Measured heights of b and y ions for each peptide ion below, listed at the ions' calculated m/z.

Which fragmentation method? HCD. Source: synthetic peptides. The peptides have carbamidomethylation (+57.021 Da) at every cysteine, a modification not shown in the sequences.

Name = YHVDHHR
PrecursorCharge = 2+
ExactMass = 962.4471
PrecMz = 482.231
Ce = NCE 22
(175.119, 22) [y1]
(301.130, 94) [b2]
(312.178, 7) [y2]
(400.198, 21) [b3]
(400.699, 61) [y6(2+)]
(449.237, 27) [y3]
(515.225, 22) [b4]
(564.264, 30) [y4]
(652.284, 5) [b5]
(663.332, 100) [y5]
(789.343, 8) [b6]

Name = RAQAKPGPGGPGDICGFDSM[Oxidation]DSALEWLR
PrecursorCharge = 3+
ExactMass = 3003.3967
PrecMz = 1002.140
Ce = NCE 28
(144.605, 1) [y2(2+)]
(175.119, 19) [y1]
(288.203, 9) [y2]
(326.698, 4) [b6(2+)]
(355.209, 2) [b7(2+)]
(356.204, 6) [b3]
(427.241, 14) [b4]
(432.246, 3) [b9(2+)]
(460.757, 11) [b10(2+)]
(474.282, 20) [y3]
(537.794, 8) [b12(2+)]
(555.336, 86) [b5]
(595.307, 100) [b13(2+)]
(603.325, 15) [y4]
(651.849, 21) [b14(2+)]
(709.410, 16) [b7]
(716.409, 10) [y5]
(731.865, 12) [b15(2+)]
(760.375, 9) [b16(2+)]
(787.446, 7) [y6]
(833.910, 6) [b17(2+)]
(863.485, 6) [b9]
(874.478, 26) [y7]
(891.423, 25) [b18(2+)]
(920.506, 12) [b10]
(934.939, 4) [b19(2+)]
(989.505, 15) [y8]
(1042.956, 3) [y18(2+)]
(1065.970, 5) [b21(2+)]
(1071.467, 3) [y19(2+)]
(1136.541, 7) [y9]
(1148.504, 8) [y21(2+)]
(1189.607, 14) [b13]
(1223.573, 15) [y10]
(1225.541, 16) [y23(2+)]
(1266.068, 4) [b25(2+)]
(1302.691, 6) [b14]
(1338.599, 9) [y11]
(1485.668, 2) [y12]
(1519.743, 3) [b16]
(1542.689, 8) [y13]
(1702.720, 5) [y14]
(1781.839, 2) [b18]
(1815.804, 4) [y15]

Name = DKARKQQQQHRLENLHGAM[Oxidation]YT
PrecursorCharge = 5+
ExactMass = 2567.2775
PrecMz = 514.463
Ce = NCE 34
(120.066, 100) [y1]
(236.137, 1) [b4(2+)]
(244.129, 6) [b2]
(283.129, 7) [y2]
(364.214, 2) [b6(2+)]
(428.243, 3) [b7(2+)]
(468.924, 3) [b11(3+)]
(471.267, 4) [b4]
(492.273, 9) [b8(2+)]
(506.618, 2) [b12(3+)]
(549.633, 7) [b13(3+)]
(556.302, 16) [b9(2+)]
(587.647, 35) [b14(3+)]
(625.342, 37) [b15(3+)]
(671.028, 8) [b16(3+)]
(690.035, 22) [b17(3+)]
(713.714, 21) [b18(3+)]
(762.726, 15) [b19(3+)]
(823.945, 3) [b13(2+)]
(880.967, 9) [b14(2+)]
(937.509, 6) [b15(2+)]

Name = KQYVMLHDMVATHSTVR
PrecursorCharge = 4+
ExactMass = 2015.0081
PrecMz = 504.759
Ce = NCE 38
(175.119, 76) [y1]
(257.161, 15) [b2]
(300.167, 28) [y5(2+)]
(375.235, 23) [y3]
(418.540, 6) [y11(3+)]
(462.267, 100) [y4]
(508.255, 33) [b8(2+)]
(599.326, 46) [y5]
(627.306, 36) [y11(2+)]
(650.333, 10) [b5]
(700.374, 36) [y6]
(763.417, 8) [b6]
(771.411, 61) [y7]
(870.479, 22) [y8]
(1001.520, 27) [y9]
(1116.547, 25) [y10]